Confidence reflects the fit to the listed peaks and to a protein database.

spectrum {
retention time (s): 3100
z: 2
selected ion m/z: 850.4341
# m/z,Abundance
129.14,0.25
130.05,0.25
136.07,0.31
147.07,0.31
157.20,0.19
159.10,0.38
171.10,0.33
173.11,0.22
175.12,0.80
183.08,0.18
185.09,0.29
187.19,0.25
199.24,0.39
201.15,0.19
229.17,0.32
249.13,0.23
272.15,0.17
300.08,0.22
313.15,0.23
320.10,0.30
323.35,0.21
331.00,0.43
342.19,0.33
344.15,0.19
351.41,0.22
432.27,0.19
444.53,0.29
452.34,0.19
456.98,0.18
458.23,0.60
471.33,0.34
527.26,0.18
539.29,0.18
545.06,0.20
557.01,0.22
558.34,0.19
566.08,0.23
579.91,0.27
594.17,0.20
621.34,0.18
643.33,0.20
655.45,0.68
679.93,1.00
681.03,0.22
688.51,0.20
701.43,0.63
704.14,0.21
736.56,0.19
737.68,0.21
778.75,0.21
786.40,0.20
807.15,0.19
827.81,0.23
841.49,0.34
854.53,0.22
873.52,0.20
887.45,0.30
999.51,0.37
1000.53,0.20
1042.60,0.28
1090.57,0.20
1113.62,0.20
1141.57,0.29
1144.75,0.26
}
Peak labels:
ion	m/z
y1	175.12
y6	701.43
y8	887.45
y8(2+)	444.53
y11(2+)	566.08
y13(2+)	679.93
b3	342.19
b4	471.33
b10	999.51
y2-18	313.15
a2	199.24
a12	1141.57
precursor-18(2+)	841.49
b10 isotope	1000.53
Matches: {"LLDEVAGDADAVAERR": 0.99}
Calculated mass: 1698.8537 Da; Mass error: -0.0 ppm; Explained intensity: 32%; Bonds covered: 6 of 15; Taxon: Mycolicibacterium smegmatis; Observed mass: 1698.854 Da; Order not shown by the fragments: L1-D3, A6-D8, A9-D10, A11-R15

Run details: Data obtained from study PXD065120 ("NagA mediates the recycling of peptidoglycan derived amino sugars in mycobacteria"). The specimen is from Mycolicibacterium smegmatis. Conditions of this sample: material: whole cells; medium: Middlebrook 7H9; time: mid-exponential phase (OD600 0.8); genotype: wild type. Digestion enzyme: trypsin. The instrument used was Orbitrap Fusion. MS2 resolution: low (0.5 m/z tolerance).